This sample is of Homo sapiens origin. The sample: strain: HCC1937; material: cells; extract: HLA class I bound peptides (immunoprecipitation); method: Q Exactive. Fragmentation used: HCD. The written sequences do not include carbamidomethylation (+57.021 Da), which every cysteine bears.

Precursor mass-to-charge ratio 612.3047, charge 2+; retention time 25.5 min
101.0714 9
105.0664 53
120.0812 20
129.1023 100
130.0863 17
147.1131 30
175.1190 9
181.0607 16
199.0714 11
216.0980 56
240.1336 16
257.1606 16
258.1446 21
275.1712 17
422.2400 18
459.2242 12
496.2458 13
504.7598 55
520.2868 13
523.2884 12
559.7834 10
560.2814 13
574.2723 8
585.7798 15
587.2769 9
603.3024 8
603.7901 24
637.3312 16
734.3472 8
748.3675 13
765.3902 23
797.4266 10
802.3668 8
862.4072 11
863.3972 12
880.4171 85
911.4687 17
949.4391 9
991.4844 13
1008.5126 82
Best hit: SQKDQNTFQK (confident, 99%)
Modified residues: none
Chemical formula: C51H82N16O19
Theoretical neutral mass: 1222.5942 Da
Bond coverage: 8 of 9
Source protein: FAST kinase domain-containing protein 4 (TBRG4, Q969Z0)
Position in protein: 444-453
Assignments:
101.0714 9 Q immonium
105.0664 53 ?
120.0812 20 F immonium
129.1023 100 y1-H2O
130.0863 17 y1-NH3
147.1131 30 y1
175.1190 9 ?
181.0607 16 ?
199.0714 11 b2-NH3
216.0980 56 b2
240.1336 16 ?
257.1606 16 y2-H2O
258.1446 21 y2-NH3
275.1712 17 y2
422.2400 18 y3
459.2242 12 b4
496.2458 13 y8-NH3(2+)
504.7598 55 y8(2+)
520.2868 13 ?
523.2884 12 y4
559.7834 10 y9-H2O(2+)
560.2814 13 y9-NH3(2+)
574.2723 8 ?
585.7798 15 ?
587.2769 9 b5
603.3024 8 parent-H2O(2+)
603.7901 24 parent-NH3(2+)
637.3312 16 y5
734.3472 8 ?
748.3675 13 y6-NH3
765.3902 23 y6
797.4266 10 ?
802.3668 8 b7
862.4072 11 y7-H2O
863.3972 12 y7-NH3
880.4171 85 y7
911.4687 17 ?
949.4391 9 b8
991.4844 13 y8-NH3
1008.5126 82 y8